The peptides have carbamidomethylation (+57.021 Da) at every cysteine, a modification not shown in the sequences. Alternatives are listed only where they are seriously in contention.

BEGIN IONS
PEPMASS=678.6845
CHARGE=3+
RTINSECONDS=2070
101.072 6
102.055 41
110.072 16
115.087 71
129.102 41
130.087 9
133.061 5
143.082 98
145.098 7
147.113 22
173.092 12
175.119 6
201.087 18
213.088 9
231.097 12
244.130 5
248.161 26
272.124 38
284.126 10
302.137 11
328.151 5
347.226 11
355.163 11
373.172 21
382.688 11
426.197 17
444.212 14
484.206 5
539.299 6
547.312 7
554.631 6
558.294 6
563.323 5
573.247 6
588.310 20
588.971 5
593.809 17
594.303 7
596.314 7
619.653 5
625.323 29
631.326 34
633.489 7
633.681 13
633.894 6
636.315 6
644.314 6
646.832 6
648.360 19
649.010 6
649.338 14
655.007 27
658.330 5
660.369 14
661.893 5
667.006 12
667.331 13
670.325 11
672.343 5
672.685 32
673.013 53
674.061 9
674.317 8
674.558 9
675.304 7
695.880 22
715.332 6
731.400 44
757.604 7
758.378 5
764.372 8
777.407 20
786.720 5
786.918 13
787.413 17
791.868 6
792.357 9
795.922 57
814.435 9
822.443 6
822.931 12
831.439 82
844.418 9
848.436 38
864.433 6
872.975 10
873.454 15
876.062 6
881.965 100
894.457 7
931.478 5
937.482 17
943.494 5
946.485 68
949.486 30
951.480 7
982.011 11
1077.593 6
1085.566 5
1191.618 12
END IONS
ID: AAETAEAAKNKTAETAEVTK (0.99)
Modifications: none
Molecular formula: C84H144N24O34
Theoretical neutral mass: 2033.0277 Da
Explained intensity: 79%
Order not shown by the fragments: A16-E17
Ions assigned: 147.113 -> y1, 248.161 -> y2, 347.226 -> y3, 547.312 -> y5, 648.360 -> y6, 777.407 -> y7, 848.436 -> y8, 949.486 -> y9, 1077.593 -> y10, 539.299 -> y10 2+, 1191.618 -> y11, 596.314 -> y11 2+, 660.369 -> y12 2+, 695.880 -> y13 2+, 731.400 -> y14 2+, 795.922 -> y15 2+, 831.439 -> y16 2+, 881.965 -> y17 2+, 588.310 -> y17 3+, 946.485 -> y18 2+, 982.011 -> y19 2+, 655.007 -> y19 3+, 143.082 -> b2, 272.124 -> b3, 373.172 -> b4, 444.212 -> b5, 573.247 -> b6, 715.332 -> b8, 1085.566 -> b11, 593.809 -> b12 2+, 844.418 -> b17 2+, 129.102 -> y1-H2O, 130.087 -> y1-NH3, 631.326 -> y6-NH3, 931.478 -> y9-H2O, 786.918 -> y15-H2O 2+, 787.413 -> y15-NH3 2+, 822.443 -> y16-H2O 2+, 822.931 -> y16-NH3 2+, 873.454 -> y17-NH3 2+, 937.482 -> y18-H2O 2+, 355.163 -> b4-H2O, 426.197 -> b5-H2O, 115.087 -> a2, 244.130 -> a3, 672.685 -> precursor-H2O 3+, 673.013 -> precursor-NH3 3+, 145.098 -> int TA-CO, 173.092 -> int TA, 201.087 -> int AE, 213.088 -> int ET-H2O, 231.097 -> int ET, 284.126 -> int AET-H2O, 302.137 -> int AET, 102.055 -> immonium E

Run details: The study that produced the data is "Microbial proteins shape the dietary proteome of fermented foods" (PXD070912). Recorded for this sample: material: tempeh; extract: SDS lysate, S-Trap tryptic peptides. For digestion, trypsin was used. The measurements used Orbitrap Exploris 480 as the mass spectrometer and HCD for fragmentation.